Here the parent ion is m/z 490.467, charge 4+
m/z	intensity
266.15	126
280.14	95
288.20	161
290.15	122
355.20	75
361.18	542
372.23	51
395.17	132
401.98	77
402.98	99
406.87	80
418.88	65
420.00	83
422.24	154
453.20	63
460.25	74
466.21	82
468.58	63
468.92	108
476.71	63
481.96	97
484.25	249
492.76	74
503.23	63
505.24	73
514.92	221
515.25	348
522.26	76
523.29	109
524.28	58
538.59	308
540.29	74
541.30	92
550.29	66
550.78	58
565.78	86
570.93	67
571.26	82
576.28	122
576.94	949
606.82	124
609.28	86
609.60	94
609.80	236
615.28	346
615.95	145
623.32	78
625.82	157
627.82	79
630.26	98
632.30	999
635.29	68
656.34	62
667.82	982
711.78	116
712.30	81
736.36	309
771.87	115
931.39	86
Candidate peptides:
  DDDAAHAPEREEYVADR | 0.99
Modified residues: none
Chemical formula: C80H119N25O33
Calculated mass: 1957.8402 Da
Matched intensity: 57%
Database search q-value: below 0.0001
Protein: von Willebrand factor type A domain protein (MXAN_3574, Q1D6F9)
Protein positions: 48-64
Organism: Myxococcus xanthus
Ion assignments:
632.30	y_10²⁺
667.82	y_11²⁺
576.94	y_15³⁺
361.18	y_3
515.25	y_13³⁺+i
615.28	y_16³⁺
736.36	y_12²⁺
538.59	y_14³⁺
514.92	y_13³⁺
395.17	int. DAAH
290.15	y_2
771.87	y_13²⁺
280.14	int. AAH
623.32	y_5
460.25	y_4

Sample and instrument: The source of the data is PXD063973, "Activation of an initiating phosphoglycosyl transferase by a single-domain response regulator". Sampled organism(s): Myxococcus xanthus DK 1622. Sample conditions: strain: DK1622 background; material: cells. Protein digestion was performed with trypsin. Acquired on Orbitrap Exploris 480 with HCD.